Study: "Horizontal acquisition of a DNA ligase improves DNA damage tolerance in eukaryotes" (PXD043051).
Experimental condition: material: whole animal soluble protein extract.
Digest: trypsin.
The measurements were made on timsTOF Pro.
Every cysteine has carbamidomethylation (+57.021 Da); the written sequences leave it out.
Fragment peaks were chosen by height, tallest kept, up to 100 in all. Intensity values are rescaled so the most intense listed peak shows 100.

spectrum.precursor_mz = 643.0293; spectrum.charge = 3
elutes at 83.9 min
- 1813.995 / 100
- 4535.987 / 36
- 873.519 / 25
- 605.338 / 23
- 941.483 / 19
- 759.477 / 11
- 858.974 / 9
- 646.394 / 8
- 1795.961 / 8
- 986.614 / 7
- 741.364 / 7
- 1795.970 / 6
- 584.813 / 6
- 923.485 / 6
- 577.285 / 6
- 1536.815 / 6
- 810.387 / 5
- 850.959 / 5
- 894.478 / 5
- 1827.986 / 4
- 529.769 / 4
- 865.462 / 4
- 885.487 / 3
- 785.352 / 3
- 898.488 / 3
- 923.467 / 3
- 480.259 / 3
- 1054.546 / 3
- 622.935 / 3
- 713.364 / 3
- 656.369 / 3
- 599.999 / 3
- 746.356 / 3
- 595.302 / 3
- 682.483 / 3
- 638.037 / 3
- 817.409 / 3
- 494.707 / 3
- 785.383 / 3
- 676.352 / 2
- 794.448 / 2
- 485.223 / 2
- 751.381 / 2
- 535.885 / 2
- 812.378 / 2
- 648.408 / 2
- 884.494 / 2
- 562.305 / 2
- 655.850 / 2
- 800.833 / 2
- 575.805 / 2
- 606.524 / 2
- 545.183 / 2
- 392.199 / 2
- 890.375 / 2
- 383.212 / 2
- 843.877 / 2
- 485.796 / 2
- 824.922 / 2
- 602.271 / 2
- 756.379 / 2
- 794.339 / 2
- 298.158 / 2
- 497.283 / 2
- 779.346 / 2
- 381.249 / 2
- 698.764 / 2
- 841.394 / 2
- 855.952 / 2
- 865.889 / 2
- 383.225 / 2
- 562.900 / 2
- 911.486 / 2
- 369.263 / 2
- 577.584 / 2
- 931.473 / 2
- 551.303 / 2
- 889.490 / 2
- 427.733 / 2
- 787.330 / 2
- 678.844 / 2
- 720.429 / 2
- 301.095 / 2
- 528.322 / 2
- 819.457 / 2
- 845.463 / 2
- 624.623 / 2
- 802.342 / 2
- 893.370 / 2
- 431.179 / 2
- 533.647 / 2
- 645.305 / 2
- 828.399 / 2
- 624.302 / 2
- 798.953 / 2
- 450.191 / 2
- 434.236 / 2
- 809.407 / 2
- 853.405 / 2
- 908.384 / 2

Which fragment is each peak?
646.394 (y5), 759.477 (y6), 873.519 (y7), 986.614 (y8), 794.448 (y13++), 858.974 (y14++), 1813.995 (y15), 605.338 (y15+++), 427.733 (b7++), 941.483 (b8), 584.813 (b10++), 528.322 (y9-H2O++), 1795.970 (y15-H2O), 898.488 (y15-H2O++), 923.467 (b8-H2O), 575.805 (b10-H2O++), 1536.815 (b13-H2O), 480.259 (internal-PERP), 741.364 (internal-PERPNF)

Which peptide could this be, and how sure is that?
IPERPNFSINLWSIIK (99%)